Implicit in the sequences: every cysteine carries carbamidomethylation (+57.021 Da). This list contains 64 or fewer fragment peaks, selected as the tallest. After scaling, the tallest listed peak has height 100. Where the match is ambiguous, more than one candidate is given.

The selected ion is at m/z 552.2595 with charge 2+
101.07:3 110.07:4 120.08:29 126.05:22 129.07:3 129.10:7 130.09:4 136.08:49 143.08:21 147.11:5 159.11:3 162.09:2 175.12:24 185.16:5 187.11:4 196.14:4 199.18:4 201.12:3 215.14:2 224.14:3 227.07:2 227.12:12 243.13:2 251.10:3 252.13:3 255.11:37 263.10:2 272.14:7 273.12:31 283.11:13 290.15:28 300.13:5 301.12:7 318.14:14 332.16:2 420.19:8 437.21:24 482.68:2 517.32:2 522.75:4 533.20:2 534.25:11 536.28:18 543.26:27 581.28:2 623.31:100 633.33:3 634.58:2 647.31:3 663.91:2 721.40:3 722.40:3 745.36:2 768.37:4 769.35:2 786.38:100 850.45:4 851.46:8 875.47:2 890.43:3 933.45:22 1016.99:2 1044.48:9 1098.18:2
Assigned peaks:
y1 +R	175.12
y2 +D	290.15
y3 +F	437.21
y4 +V	536.28
y5 +S	623.31
y6 +Y	786.38
y7 +F	933.45
b2 +[+42.0106]-QF	318.14
y2-H2O	272.14
y3-NH3	420.19
y6-H2O	768.37
y6-NH3	769.35
b2-H2O	300.13
b2-NH3	301.12
a1	143.08
precursor-H2O^2	543.26
int(SV-CO)	159.11
int(SV)	187.11
int(YS)	251.10
int(FD)	263.10
imm Q	101.07
imm F	120.08
imm Y	136.08
Leading candidate: [+42.0106]-QFYSVFDR [confident]
Modifications: acetylation on the N-terminus
Chemical formula: C52H70N12O15
Calculated monoisotopic mass: 1102.5084 Da
Error: -3.5 ppm
Cleavages seen: 7 of 7
Protein match: Cathepsin E (CTSE, P14091)

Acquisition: Sample source (organism): Homo sapiens. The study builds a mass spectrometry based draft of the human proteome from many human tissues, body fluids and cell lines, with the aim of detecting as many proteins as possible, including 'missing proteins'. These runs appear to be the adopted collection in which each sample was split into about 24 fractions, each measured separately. Cleaved with trypsin. The fragmentation method was HCD.